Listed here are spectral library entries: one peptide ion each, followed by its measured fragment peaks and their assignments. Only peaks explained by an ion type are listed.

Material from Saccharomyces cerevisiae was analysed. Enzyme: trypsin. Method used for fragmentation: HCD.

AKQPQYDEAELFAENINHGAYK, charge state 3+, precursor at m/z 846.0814
129.103 (999) "y1-H2O"
200.141 (707) "b2"
120.082 (647) "F immonium"
328.199 (560) "b3"
1116.547 (528) "y10"
1161.537 (414) "b10 iso1"
1263.604 (409) "y11"
1105.027 (372) "y19++"
147.114 (368) "y1"
1160.541 (363) "b10"
689.348 (331) "y6"
101.071 (311) "Q immonium"
1046.510 (267) "y9 iso1"
102.055 (254) "E immonium"
1045.515 (241) "y9"
916.466 (240) "y8"
130.087 (216) "y1-NH3"
136.076 (201) "Y immonium"
1377.703 (200) "y12 iso1"
1376.699 (199) "y12"
438.238 (193) "y4"
1047.490 (192) "y18-H2O++"
310.184 (184) "b3-H2O"
110.071 (183) "H immonium"
575.293 (176) "y5"
How sure: 99%